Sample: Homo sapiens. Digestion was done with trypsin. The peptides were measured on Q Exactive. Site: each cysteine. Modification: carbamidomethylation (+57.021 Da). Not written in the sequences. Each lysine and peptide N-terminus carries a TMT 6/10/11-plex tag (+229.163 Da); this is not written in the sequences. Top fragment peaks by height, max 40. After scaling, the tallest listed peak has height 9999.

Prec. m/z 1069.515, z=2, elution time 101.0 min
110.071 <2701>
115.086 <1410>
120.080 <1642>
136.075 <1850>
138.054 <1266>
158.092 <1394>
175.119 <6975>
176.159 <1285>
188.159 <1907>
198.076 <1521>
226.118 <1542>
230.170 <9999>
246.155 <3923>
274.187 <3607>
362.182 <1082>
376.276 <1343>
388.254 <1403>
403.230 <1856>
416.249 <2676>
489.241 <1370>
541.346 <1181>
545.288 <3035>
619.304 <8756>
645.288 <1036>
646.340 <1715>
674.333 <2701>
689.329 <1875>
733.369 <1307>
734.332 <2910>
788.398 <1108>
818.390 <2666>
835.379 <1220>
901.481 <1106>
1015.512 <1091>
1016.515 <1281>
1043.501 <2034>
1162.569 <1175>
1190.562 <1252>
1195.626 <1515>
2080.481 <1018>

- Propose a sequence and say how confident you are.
  WEESGPQFITN[Deamidated]SEEVR (0.99)

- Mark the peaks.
  tag ion 230.170, y5 619.304, y1 175.119, y2 274.187, b2 545.288, y6 734.332, b3 674.333, b1 416.249, b5 818.390, b7 1043.501, y12++ 689.329, y3 403.230, a3 646.340, imm(F) 120.080, internal PQ 226.118, a1 388.254, y1-NH3 158.092, b8 1190.562, y7 835.379, a8 1162.569

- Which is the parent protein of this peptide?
  Mitotic spindle assembly checkpoint protein MAD2A (MAD2L1, Q13257), residues 167 to 182.

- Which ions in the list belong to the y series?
  y1, y2, y3, y5, y6, y7 and y12.